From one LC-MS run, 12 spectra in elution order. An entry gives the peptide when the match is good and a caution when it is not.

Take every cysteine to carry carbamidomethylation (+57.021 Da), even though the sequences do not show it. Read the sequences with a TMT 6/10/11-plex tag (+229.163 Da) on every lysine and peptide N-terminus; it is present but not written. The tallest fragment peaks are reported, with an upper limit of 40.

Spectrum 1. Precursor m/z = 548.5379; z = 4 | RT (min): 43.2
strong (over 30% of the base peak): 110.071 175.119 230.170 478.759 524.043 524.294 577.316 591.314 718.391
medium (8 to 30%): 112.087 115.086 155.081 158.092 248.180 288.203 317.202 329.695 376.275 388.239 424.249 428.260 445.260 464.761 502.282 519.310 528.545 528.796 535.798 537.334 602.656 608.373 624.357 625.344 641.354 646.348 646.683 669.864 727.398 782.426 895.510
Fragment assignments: y1 175.119, y2 288.203, b1 317.202, b2 388.239, b3 445.260, b4 502.282, b5²⁺ 329.695, b9²⁺ 478.759, b11²⁺ 591.314, y1-NH3 158.092, y4-H3PO4 428.260, y14-H3PO4²⁺ 669.864, b5-NH3 641.354, precursor-H3PO4⁴⁺ 524.043, int(PG) 155.081, imm(R-NH3) 112.087, whole tag 230.170, precursor-H3PO4⁴⁺ 13C 524.294
Candidate: SAGGRPGSGPQLGTGRGT[Phospho]LR [favoured, 80%]; else SAGGRPGSGPQLGT[Phospho]GRGTLR [outside chance, 15%]
Species: Homo sapiens

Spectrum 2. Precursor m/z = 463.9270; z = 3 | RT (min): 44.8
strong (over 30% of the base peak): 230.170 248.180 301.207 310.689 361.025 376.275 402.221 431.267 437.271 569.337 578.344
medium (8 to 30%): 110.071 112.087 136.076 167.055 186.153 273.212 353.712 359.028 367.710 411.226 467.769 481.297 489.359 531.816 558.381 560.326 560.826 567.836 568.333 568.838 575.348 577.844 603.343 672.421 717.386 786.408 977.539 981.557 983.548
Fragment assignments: y1 376.275, y2 489.359, b1 301.207, b3²⁺ 310.689, b4²⁺ 367.710, y3-H3PO4 558.381, y4-H3PO4 672.421, b3-NH3 603.343, b4-NH3 717.386, b5-H3PO4²⁺ 402.221, a1 273.212, precursor-H3PO4³⁺ 431.267, imm(R-NH3) 112.087, imm(Y) 136.076, whole tag 230.170
Candidate: AYRNS[Phospho]IK [secure, 99%]
Elemental formula: C53[13C]8H103N14[15N]2O18P | Theoretical neutral mass: 1388.7583 Da | Species: Homo sapiens

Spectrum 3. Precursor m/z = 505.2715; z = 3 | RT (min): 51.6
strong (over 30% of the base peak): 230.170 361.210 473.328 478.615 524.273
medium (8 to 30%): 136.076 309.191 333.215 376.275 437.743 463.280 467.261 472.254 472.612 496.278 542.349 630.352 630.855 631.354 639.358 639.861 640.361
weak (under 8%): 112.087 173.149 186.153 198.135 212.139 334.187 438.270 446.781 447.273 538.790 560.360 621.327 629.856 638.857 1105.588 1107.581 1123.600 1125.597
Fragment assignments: y1 376.275, y2 473.328, b1 361.210, b2 524.273, b3 621.327, b5²⁺ 437.743, y3-H3PO4 542.349, y6-H3PO4²⁺ 446.781, b6-H3PO4²⁺ 472.254, a1 333.215, a2 496.278, precursor-H3PO4³⁺ 472.612, imm(R-NH3) 112.087, imm(Y) 136.076, whole tag 230.170
Candidate: MYPPRS[Phospho]PK [secure, 99%]
Elemental formula: C60[13C]8H111N14[15N]2O18PS | Theoretical neutral mass: 1512.7930 Da | Species: Homo sapiens

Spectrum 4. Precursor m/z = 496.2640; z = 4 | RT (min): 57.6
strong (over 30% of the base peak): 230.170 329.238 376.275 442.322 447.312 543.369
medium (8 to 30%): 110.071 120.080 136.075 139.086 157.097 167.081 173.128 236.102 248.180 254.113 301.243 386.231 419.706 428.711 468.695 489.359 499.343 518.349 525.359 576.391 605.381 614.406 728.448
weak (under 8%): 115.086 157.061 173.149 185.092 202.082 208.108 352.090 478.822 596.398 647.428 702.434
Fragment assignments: y1 376.275, y2 447.312, y3 518.349, y4 605.381, y5 702.434, b1 329.238, b2 442.322, b3 543.369, b4 614.406, b5 728.448, y6-H3PO4²⁺ 386.231, b3-H2O 525.359, b4-H2O 596.398, a1 301.243, int(PS-CO) 157.097, int(PS-H2O) 167.081, int(PS) 185.092, int(NS) 202.082, int(PSS[Phospho]) 352.090, whole tag 230.170
Candidate: VLTANSNPSS[Phospho]PSAAK [probable, 85%]; else VLTANS[Phospho]NPSSPSAAK [outside chance, 5%]; else VLTANSNPS[Phospho]SPSAAK [outside chance, 5%]
Elemental formula: C76[13C]8H143N20[15N]2O30P | Theoretical neutral mass: 1981.0287 Da | Species: Homo sapiens

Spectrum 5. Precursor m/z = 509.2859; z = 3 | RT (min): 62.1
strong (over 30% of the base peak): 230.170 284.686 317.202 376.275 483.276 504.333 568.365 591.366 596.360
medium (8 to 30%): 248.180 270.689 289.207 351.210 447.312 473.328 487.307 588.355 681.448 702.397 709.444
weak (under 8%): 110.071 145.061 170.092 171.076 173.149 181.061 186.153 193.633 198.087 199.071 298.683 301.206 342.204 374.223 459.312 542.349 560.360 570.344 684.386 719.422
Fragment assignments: y1 376.275, y2 447.312, y3 504.333, y4 591.366, y5 719.422, b1 317.202, y3-NH3 487.307, y5-NH3 702.397, y5-H2O²⁺ 351.210, b3-H3PO4 483.276, b4-H3PO4 596.360, b5-H3PO4 709.444, a1 289.207, int(SG) 145.061, whole tag 230.170
Candidate: SPS[Phospho]LLQSGAK [secure, 98%]
Elemental formula: C58[13C]8H115N14[15N]2O22P | Theoretical neutral mass: 1524.8319 Da | Species: Homo sapiens

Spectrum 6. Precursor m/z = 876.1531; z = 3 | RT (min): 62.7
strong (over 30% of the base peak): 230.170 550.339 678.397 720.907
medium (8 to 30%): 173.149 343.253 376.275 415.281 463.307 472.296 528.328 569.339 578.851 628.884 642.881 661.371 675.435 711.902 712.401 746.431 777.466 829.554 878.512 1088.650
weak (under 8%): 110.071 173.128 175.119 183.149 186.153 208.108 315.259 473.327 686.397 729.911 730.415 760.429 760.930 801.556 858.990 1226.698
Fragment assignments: y1 376.275, y2 463.307, y3 550.339, y4 678.397, y5 777.466, y6 878.512, y8 1088.650, b1 343.253, b2 472.296, b3 829.554, b3²⁺ 415.281, b5²⁺ 528.328, b6²⁺ 578.851, b7²⁺ 642.881, b8²⁺ 686.397, y4-NH3 661.371, b9-H3PO4²⁺ 720.907, a1 315.259, a3 801.556, whole tag 230.170
Candidate: LEKPETQSS[Phospho]PITVQSSK [probable, 90%]
Elemental formula: C103[13C]12H196N24[15N]3O39P | Theoretical neutral mass: 2625.4235 Da | Species: Homo sapiens

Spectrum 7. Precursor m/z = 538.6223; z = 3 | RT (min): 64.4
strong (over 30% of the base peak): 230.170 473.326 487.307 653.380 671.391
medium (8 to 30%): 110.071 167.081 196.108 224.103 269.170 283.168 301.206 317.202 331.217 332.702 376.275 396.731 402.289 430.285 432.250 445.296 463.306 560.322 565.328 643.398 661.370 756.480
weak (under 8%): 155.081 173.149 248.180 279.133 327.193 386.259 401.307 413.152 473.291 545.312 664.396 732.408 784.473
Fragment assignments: b1 317.202, b2 430.285, b3 487.307, b5 671.391, b6 784.473, y2-H3PO4 445.296, y3-H3PO4 560.322, y4-H3PO4 661.370, y5-H3PO4 732.408, b5-H2O 653.380, a2 402.289, a5 643.398, a6 756.480, whole tag 230.170
Candidate: SLGPSLATDKS[Phospho] [uncertain, 55%]; else SLGPSLAT[Phospho]DKS [uncertain, 40%]
Species: Homo sapiens

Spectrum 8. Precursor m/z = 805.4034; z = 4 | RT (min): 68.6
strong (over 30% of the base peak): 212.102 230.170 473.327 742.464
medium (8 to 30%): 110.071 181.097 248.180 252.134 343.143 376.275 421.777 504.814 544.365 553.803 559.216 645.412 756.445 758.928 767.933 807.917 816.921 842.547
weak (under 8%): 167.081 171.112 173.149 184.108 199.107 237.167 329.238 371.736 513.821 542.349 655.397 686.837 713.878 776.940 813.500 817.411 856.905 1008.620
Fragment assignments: y1 376.275, y2 473.327, y2²⁺ 237.167, y3 544.365, y4 645.412, y5 742.464, y5²⁺ 371.736, y6 813.500, b1 329.238, b8²⁺ 686.837, b4-H3PO4 842.547, b4-H3PO4²⁺ 421.777, b6-H3PO4²⁺ 553.803, int(PT-CO) 171.112, int(PT-H2O) 181.097, int(PN-CO) 184.108, int(PT) 199.107, int(PN) 212.102, int(PNM) 343.143, int(PNMTD) 559.216, whole tag 230.170
Candidate: VSKS[Phospho]PS[Phospho]PASTSTVPNMTDAPTAPK [favoured, 65%]; else VS[Phospho]KSPS[Phospho]PASTSTVPNMTDAPTAPK [outside chance, 15%]

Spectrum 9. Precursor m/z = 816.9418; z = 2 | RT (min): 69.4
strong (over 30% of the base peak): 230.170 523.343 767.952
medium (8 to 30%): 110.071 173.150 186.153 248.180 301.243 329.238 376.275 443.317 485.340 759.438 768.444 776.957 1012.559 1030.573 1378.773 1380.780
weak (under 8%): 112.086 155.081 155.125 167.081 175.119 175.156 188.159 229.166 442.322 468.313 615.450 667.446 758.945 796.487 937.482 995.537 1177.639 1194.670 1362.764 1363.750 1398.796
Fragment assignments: y1 376.275, y2 523.343, b1 329.238, b2 485.340, y6-H3PO4 937.482, b2-NH3 468.313, b4-H3PO4 667.446, b5-H3PO4 796.487, b7-H3PO4 1012.559, a1 301.243, precursor-H3PO4²⁺ 767.952, imm(R-NH3) 112.086, whole tag 230.170
Candidate: VRLS[Phospho]ETDFK [uncertain, 60%]; else VRLSET[Phospho]DFK [uncertain, 40%]
Species: Homo sapiens

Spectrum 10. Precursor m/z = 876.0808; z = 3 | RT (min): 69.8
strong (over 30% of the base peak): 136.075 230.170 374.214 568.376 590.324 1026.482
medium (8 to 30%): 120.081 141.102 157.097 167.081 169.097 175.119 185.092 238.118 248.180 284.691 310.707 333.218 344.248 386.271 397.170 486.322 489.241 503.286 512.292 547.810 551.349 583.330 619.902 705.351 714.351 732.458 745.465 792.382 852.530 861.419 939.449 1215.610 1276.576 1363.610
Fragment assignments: y1 175.119, y5 590.324, y6 705.351, y7 792.382, y8 939.449, y9 1026.482, y11 1276.576, y12 1363.610, b1 386.271, b3-H3PO4 568.376, b3-H3PO4²⁺ 284.691, b4-H3PO4²⁺ 333.218, b8-H3PO4²⁺ 512.292, b9-H3PO4²⁺ 547.810, b10-H3PO4²⁺ 583.330, int(PS-CO) 157.097, int(PS-H2O) 167.081, int(PS) 185.092, imm(F) 120.081, imm(Y) 136.075, whole tag 230.170
Candidate: RLS[Phospho]PPSSSAASSYSFSDLNSTR [secure, 99%]
Elemental formula: C105[13C]4H174N30[15N]O42P | Theoretical neutral mass: 2625.2275 Da | Species: Homo sapiens

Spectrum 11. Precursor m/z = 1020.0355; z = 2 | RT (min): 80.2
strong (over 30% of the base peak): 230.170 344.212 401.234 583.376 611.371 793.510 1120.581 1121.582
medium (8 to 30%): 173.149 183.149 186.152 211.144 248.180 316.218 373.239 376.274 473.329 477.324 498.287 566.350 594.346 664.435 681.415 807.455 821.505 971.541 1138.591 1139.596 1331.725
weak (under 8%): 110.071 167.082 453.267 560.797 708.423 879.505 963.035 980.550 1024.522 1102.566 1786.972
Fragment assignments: y1 376.274, y2 477.324, y4 681.415, b1 344.212, b2 401.234, b3 498.287, b4 611.371, b5 708.423, b6 821.505, y6-H3PO4 807.455, y9-H3PO4 1120.581, y9-H3PO4²⁺ 560.797, b4-NH3 594.346, a1 316.218, a2 373.239, a4 583.376, a6 793.510, int(PL-CO) 183.149, int(PL) 211.144, whole tag 230.170, y9-H3PO4 13C 1121.582
Candidate: NGPLPIPSEGS[Phospho]GFTK [probable, 90%]; else NGPLPIPS[Phospho]EGSGFTK [outside chance, 10%]
Elemental formula: C83[13C]8H146N19[15N]2O29P | Theoretical neutral mass: 2038.0542 Da | Species: Homo sapiens

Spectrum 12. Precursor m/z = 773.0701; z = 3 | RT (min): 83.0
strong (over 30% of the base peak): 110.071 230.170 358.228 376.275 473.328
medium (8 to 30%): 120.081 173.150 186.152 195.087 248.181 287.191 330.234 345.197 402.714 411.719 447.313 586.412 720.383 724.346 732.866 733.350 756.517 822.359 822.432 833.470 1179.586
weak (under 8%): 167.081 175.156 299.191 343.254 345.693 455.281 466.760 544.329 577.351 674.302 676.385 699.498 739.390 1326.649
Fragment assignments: y1 376.275, y2 473.328, y3 586.412, y4 699.498, y5 756.517, b1 287.191, b2 358.228, b3 455.281, b7-H3PO4 822.432, b10-H3PO4 1179.586, b11-H3PO4 1326.649, a2 330.234, int(HG) 195.087, imm(H) 110.071, imm(F) 120.081, whole tag 230.170
Candidate: GAPPSS[Phospho]NIEDFHGLLPK [uncertain, 50%]; else GAPPS[Phospho]SNIEDFHGLLPK [uncertain, 50%]
Species: Homo sapiens

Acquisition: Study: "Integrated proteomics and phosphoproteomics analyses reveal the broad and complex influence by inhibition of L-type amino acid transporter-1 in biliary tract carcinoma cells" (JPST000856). Derived from Homo sapiens. Experimental condition: strain: HuCCT1; material: biliary tract cancer cells; extract: IMAC phosphopeptide enrichment. Proteins were proteolysed with trypsin. Mass spectrometer used: Q Exactive.